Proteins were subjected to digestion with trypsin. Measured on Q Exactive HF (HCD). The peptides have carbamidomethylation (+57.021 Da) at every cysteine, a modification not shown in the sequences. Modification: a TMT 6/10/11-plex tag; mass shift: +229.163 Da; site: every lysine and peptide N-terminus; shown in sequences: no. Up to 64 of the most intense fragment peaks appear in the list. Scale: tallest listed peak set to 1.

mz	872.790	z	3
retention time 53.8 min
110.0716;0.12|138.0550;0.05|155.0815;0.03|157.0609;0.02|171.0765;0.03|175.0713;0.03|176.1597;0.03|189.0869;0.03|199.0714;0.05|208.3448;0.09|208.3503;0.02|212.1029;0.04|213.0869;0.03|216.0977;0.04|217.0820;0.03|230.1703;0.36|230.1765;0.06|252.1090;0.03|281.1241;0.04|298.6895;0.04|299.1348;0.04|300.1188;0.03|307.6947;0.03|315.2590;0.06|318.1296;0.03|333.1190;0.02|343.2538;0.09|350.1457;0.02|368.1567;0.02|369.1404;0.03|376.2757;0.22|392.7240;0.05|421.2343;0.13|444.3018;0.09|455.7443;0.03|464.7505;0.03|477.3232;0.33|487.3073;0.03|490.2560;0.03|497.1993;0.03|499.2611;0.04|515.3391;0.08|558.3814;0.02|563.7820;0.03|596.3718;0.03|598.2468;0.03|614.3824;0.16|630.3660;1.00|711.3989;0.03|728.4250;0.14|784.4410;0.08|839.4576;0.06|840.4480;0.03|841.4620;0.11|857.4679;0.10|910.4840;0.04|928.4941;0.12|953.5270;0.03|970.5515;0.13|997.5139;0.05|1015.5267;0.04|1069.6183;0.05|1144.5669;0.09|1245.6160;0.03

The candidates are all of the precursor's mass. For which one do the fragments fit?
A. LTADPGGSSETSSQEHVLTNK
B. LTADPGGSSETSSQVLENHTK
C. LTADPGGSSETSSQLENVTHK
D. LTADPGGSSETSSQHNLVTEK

The answer is B, LTADPGGSSETSSQVLENHTK.

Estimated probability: 99%
Assignments:
  110.0716 imm H
  155.0815 internal PG
  157.0609 internal SS-H2O
  171.0765 internal TS-H2O
  175.0713 internal SS
  189.0869 internal TS
  199.0714 internal SE-H2O
  212.1029 internal PGG
  213.0869 internal DP
  216.0977 internal SQ
  217.0820 internal SE
  230.1703 intact tag
  252.1090 internal NH
  298.6895 y3-H2O^2
  299.1348 internal PGGS
  300.1188 internal SET-H2O
  307.6947 y3^2
  315.2590 a1
  318.1296 internal SET
  343.2538 b1
  376.2757 y1
  444.3018 b2
  477.3232 y2
  515.3391 b3
  596.3718 y3-H2O
  614.3824 y3
  630.3660 b4
  711.3989 y4-NH3
  728.4250 y4
  784.4410 b6
  839.4576 y5-H2O
  840.4480 y5-NH3
  841.4620 b7
  857.4679 y5
  910.4840 b8-H2O
  928.4941 b8
  953.5270 y6-NH3
  970.5515 y6
  997.5139 b9-H2O
  1015.5267 b9
  1069.6183 y7
  1144.5669 b10
  1245.6160 b11